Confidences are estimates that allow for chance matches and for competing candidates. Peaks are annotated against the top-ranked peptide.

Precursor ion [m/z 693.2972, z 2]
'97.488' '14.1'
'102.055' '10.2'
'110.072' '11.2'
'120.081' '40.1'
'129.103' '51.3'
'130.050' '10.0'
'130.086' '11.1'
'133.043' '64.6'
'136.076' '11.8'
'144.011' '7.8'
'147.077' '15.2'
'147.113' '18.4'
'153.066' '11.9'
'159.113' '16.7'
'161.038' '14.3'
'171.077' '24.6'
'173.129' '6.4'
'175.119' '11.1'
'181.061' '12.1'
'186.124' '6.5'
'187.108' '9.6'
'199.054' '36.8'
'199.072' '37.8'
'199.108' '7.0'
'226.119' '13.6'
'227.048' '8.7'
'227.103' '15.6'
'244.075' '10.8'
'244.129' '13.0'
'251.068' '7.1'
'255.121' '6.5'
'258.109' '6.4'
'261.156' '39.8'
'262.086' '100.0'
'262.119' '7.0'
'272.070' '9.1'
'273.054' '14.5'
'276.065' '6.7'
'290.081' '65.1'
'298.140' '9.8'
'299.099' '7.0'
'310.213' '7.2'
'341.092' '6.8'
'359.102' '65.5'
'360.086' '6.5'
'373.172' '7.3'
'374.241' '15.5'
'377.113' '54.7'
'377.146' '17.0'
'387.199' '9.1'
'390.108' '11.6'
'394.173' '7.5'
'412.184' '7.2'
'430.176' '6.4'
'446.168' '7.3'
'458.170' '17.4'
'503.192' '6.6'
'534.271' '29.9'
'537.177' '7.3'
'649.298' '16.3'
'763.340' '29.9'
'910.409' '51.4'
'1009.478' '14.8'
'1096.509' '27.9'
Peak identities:
m/z 102.055: imm. E
m/z 120.081: imm. F
m/z 129.103: y1-H2O
m/z 130.086: y1-NH3
m/z 133.043: a1
m/z 147.113: y1
m/z 159.113: int SV-CO
m/z 187.108: int SV
m/z 244.129: y2-NH3
m/z 261.156: y2
m/z 262.086: a2
m/z 262.119: int FN
m/z 272.070: b2-H2O
m/z 276.065: int DC(+57.02)
m/z 290.081: b2
m/z 359.102: b3-H2O
m/z 373.172: y6-H2O(2+)
m/z 374.241: y3
m/z 377.113: b3
m/z 377.146: int FND
m/z 390.108: int NDC(+57.02)
m/z 458.170: b4-H2O
m/z 503.192: int NDC(+57.02)L
m/z 534.271: y4
m/z 537.177: int FNDC(+57.02)
m/z 649.298: y5
m/z 763.340: y6
m/z 910.409: y7
m/z 1009.478: y8
m/z 1096.509: y9
Leading candidate: C(+57.02)ESVFNDC(+57.02)LNK - confident
Calculated mass: 1384.5751 Da | Intensity explained: 68% | Backbone bonds with an ion: 9 of 10 | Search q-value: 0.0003 | Measured neutral mass: 1384.580 Da | Residues whose order the peaks leave open: C1-E2

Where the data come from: Conditions of this sample: organism: Montipora capitata; material: coral tissue and skeletal matrix. Proteins were subjected to digestion with trypsin. Tandem mass spectra were obtained on Q Exactive by means of HCD fragmentation.